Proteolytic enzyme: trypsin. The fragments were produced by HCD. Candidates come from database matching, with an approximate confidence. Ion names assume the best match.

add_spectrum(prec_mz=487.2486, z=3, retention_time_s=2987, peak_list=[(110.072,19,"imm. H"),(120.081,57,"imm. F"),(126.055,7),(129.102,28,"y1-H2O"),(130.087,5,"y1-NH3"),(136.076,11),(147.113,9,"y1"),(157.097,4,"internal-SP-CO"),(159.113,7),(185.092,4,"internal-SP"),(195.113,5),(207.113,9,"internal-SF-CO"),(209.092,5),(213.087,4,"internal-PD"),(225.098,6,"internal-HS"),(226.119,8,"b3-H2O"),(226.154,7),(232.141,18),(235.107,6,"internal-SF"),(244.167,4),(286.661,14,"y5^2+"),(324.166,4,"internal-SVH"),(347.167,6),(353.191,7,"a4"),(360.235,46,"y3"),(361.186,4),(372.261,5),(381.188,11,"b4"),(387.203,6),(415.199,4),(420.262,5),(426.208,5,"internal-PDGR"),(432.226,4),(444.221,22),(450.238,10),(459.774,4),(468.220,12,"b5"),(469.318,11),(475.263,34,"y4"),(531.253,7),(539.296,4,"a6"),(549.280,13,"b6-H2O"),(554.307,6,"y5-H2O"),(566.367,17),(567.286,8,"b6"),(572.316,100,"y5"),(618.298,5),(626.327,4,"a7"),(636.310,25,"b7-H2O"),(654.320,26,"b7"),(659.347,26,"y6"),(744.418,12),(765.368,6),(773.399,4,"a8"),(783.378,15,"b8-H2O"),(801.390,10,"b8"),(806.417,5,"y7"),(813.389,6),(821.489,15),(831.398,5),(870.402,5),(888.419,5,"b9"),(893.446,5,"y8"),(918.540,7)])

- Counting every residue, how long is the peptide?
  The peptide is 14 residues long.

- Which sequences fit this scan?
  GSVHSVSFSPDGRK (high, 99%)
Likely interfering peptide: NKPGPYSSVPPPSAPPPKK, charge 4, m/z 487.02; its peaks: 372.261 = y3, 566.367 = y5, 821.489 = y8, 831.398 = b8, 918.540 = y9